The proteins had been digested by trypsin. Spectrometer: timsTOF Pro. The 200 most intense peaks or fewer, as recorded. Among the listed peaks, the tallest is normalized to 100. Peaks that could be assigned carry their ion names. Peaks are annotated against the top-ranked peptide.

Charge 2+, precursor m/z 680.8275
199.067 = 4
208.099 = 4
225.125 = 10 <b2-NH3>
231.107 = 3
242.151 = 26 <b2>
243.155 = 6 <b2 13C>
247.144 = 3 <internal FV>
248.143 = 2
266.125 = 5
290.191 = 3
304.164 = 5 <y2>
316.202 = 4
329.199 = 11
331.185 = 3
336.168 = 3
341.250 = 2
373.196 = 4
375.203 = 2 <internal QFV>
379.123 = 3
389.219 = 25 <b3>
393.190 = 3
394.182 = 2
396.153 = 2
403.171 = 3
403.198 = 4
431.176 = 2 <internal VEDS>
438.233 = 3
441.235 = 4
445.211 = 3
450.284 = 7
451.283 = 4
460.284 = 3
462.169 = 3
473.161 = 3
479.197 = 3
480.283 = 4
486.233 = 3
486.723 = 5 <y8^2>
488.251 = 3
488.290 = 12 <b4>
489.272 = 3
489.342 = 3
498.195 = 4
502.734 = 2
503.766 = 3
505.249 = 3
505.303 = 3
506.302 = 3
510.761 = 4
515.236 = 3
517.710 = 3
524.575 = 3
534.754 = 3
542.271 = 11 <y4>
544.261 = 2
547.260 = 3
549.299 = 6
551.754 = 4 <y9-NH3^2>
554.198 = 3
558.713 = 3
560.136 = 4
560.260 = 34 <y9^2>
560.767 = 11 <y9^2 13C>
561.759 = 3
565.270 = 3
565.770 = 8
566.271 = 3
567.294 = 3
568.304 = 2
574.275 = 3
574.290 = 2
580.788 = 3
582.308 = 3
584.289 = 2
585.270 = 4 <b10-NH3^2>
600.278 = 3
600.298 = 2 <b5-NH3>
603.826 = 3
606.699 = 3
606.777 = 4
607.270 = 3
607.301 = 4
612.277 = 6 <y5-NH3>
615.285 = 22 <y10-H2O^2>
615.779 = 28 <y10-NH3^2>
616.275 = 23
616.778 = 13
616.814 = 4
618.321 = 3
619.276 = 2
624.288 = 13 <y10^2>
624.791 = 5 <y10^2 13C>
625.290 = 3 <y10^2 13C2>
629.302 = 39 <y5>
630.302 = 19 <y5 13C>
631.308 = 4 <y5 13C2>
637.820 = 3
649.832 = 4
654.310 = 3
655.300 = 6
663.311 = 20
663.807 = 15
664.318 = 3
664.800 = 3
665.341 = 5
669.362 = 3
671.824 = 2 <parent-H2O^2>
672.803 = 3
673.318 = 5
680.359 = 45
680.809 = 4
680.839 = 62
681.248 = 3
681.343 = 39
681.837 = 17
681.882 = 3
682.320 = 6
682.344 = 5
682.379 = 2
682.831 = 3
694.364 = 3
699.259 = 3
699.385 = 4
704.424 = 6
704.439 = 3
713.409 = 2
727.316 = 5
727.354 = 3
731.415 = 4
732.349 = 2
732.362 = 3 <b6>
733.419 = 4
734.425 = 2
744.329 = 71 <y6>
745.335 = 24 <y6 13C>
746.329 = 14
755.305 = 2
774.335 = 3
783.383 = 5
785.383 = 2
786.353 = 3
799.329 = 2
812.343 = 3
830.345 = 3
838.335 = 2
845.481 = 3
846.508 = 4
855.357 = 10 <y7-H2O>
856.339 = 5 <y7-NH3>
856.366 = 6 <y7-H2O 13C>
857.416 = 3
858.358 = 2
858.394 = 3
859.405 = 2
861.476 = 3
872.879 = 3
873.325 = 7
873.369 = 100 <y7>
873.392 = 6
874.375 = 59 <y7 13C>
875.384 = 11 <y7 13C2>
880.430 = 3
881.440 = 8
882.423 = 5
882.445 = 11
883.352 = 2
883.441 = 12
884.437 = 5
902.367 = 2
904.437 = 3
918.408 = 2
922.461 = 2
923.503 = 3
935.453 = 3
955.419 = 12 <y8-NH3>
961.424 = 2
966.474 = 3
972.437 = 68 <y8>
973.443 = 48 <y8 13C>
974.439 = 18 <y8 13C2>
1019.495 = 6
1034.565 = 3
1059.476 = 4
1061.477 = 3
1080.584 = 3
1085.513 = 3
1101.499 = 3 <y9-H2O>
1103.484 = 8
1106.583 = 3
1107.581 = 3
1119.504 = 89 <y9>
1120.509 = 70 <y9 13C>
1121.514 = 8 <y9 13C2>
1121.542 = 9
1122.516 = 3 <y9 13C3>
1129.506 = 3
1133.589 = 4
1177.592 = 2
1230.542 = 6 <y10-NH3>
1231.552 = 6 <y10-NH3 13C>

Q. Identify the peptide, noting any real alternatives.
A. LQFVEDSTHER [99%]

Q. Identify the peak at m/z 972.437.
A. The identity of the m/z 972.437 peak is y8: the last 8 residues (VEDSTHER), charge 1+.

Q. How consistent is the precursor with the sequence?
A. Since the calculated m/z is 680.8282, the error works out to -1.1 ppm.

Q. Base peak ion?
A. The peak at m/z 873.369 belongs to y7, i.e. the last 7 residues (EDSTHER), charge 1+.